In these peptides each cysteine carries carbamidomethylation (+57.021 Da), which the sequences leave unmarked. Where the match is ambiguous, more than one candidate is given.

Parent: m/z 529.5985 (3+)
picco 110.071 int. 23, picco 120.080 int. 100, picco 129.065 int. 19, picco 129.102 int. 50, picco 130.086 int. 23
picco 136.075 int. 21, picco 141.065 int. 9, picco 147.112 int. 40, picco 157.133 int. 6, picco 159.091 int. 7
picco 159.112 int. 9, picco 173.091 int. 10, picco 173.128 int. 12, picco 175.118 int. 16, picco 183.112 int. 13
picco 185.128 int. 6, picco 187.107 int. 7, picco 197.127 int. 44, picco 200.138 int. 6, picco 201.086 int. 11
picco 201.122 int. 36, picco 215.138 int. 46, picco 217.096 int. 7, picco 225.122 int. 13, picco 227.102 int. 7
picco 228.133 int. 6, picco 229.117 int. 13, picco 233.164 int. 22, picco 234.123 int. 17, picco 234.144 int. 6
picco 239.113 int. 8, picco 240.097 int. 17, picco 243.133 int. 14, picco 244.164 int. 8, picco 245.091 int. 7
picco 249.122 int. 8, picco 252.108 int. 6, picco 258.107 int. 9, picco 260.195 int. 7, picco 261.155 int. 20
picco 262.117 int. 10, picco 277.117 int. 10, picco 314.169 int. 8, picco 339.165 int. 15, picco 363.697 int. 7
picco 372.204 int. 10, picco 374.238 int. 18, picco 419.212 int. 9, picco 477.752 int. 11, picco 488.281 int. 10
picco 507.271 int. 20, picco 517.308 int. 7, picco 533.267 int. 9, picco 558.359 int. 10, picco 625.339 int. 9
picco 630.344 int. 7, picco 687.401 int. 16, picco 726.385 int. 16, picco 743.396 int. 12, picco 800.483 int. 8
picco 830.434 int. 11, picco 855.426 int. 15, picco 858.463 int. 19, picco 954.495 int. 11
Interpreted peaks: y1 (147.11), y2 (260.20), y3 (374.24), y4 (488.28), y5 (625.34), y6 (726.39), y6^2 (363.70), y7 (855.43), y8 (954.50), y8^2 (477.75), b2 (243.13), y1-18 (129.10), y1-17 (130.09), y7-18^2 (419.21), y9-18^2 (533.27), b2-18 (225.12), b3-18 (339.17), a2 (215.14), internal LN-28 (200.14), internal EV-28 (201.12), internal LN (228.13), internal EV (229.12), internal NF-28 (234.12), internal TH (239.11), internal FE-28 (249.12), internal HN (252.11), internal NF (262.12), internal FE (277.12), imm H (110.07), imm F (120.08)
Proposed peptides:
1. ELNFEVETHNNLK [0.99]
Theoretical neutral mass: 1585.7736 Da | Explained intensity: 57% | Backbone bonds with an ion: 9 of 12 | Protein's organism: Sparus aurata | Order not fixed by the main ion series: E1-L2, N3-E5

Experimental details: Sample species: Sparus aurata. Recorded for this sample: material: skin mucus; treatment: hypoxia. Digestion was done with trypsin. Instrument of acquisition: Q Exactive.